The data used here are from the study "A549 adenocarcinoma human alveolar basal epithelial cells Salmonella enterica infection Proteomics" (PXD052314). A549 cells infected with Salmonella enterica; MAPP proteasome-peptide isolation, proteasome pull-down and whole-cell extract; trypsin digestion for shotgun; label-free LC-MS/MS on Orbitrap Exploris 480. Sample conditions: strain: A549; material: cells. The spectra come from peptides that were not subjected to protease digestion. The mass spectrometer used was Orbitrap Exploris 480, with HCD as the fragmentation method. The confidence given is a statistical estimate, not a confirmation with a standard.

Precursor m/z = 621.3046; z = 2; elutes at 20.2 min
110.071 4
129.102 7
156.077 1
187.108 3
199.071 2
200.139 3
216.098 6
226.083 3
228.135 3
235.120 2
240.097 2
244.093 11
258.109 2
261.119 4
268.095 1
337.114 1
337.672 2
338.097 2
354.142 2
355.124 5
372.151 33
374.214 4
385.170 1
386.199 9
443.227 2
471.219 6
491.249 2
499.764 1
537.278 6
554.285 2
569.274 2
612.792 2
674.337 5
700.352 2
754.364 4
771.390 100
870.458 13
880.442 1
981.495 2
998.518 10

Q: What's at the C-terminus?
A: Alanine (A).

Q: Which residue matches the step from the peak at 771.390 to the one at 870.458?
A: The distance between the peaks is 99.068, which fits the residue mass of valine (V), 99.068.

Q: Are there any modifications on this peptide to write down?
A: The answer is no.

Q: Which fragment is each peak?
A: 374.214 [y3 +RQA] | 537.278 [y4 +Y] | 674.337 [y5 +H] | 337.672 [y5²⁺] | 771.390 [y6 +P] | 386.199 [y6²⁺] | 870.458 [y7 +V] | 998.518 [y8 +Q] | 499.764 [y8²⁺] | 244.093 [b2 +NE] | 372.151 [b3 +Q] | 471.219 [b4 +V] | 754.364 [y6-NH3] | 981.495 [y8-NH3] | 491.249 [y8-NH3²⁺] | 226.083 [b2-H2O] | 354.142 [b3-H2O] | 355.124 [b3-NH3] | 216.098 [a2] | 443.227 [a4] | 612.792 [precursor-NH3²⁺] | 200.139 [internal-QV-CO] | 228.135 [internal-QV] | 235.120 [internal-PH] | 240.097 [internal-EQ-H2O] | 258.109 [internal-EQ] | 554.285 [internal-PHYR] | 110.071 [H immonium]

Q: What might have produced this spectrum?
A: NEQVPHYRQA
P(correct): 0.99
Alternative assignments: none close

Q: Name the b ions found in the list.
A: b2, b3 and b4.

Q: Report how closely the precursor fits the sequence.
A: Calculation gives m/z 621.3047, hence an error of -0.2 ppm.

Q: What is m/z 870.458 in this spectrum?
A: That's y7 at m/z 870.458, in other words the last 7 residues (VPHYRQA), charge 1+.